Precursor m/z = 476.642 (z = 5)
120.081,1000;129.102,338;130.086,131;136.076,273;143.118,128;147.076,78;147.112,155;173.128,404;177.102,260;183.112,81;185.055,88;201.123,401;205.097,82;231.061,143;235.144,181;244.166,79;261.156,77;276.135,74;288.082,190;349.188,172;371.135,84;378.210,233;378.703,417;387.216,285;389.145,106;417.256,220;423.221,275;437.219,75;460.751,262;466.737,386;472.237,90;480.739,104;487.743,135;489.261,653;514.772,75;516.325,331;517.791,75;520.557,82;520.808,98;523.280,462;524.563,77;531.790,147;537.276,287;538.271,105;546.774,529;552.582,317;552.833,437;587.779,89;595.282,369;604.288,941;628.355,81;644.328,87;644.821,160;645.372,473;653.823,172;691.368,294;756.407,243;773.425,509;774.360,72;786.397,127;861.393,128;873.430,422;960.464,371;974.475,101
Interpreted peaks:
y1+: 147.112
y2+: 261.156
y3+: 417.256
y4+: 516.325
y5+: 645.372
y6+: 773.425
y6++: 387.216
y7++: 460.751
y8++: 489.261
y9++: 546.774
y10++: 604.288
y11++: 653.823
b2+: 201.123
b8++: 423.221
b9+: 974.475
b9++: 487.743
b10++: 537.276
b12++: 644.328
y1-H2O+: 129.102
y1-NH3+: 130.086
y6-H2O++: 378.210
y6-NH3++: 378.703
y10-H2O++: 595.282
y11-H2O++: 644.821
b2-H2O+: 183.112
a2+: 173.128
internal-GF-CO: 177.102
internal-GF: 205.097
internal-DD: 231.061
internal-FQ: 276.135
internal-DDG: 288.082
immonium F: 120.081
Hits:
- LSSGKKEDEVVDDGFQEVRNK, confident
Modifications: none
Elemental formula: C100H163N29O38
Share of listed intensity explained: 64%
Bond coverage: 14 of 20
From protein: Protein PRRC2C-like (LOC113493000, A0A7E5VE28)
Protein positions: 1283-1303
Organism: Trichoplusia ni
Measured neutral mass: 2378.174 Da
Stretches of unproven order: L1-S2, S3-D8

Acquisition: In terms of species, the sample is from Trichoplusia ni. Sample details: strain: High Five cells; material: purified recombinant human UBR4/KCMF1/CALM1 complex with copurified insect proteins; extract: HisTrap affinity and size-exclusion purification. Protease used: trypsin. Spectra were recorded on Orbitrap Exploris 480 using HCD fragmentation.